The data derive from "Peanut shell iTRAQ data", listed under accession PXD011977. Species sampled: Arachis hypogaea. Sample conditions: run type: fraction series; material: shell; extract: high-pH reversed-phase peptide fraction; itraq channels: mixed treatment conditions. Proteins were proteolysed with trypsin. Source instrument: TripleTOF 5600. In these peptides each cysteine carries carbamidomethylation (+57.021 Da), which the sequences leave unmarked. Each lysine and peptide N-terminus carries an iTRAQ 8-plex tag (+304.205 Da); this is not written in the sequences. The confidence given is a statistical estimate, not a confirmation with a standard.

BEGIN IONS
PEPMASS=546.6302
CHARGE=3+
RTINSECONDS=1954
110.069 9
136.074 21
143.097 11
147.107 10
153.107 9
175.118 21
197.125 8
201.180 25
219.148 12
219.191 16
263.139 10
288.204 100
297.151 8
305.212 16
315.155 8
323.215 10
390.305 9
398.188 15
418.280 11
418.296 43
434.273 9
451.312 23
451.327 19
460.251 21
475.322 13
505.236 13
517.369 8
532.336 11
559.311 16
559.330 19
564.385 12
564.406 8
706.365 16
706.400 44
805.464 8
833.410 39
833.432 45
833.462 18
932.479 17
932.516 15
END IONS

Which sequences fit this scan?
1. IGGADDVFVGDIR (0.99)

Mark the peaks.
| m/z | ion |
|---|---|
| 175.118 | y1 |
| 288.204 | y2 |
| 305.212 | intact tag |
| 390.305 | a1 |
| 418.296 | b1 |
| 460.251 | y4 |
| 475.322 | b2 |
| 532.336 | b3 |
| 559.311 | y5 |
| 706.400 | y6 |
| 805.464 | y7 |
| 833.432 | b6 |
| 932.516 | b7 |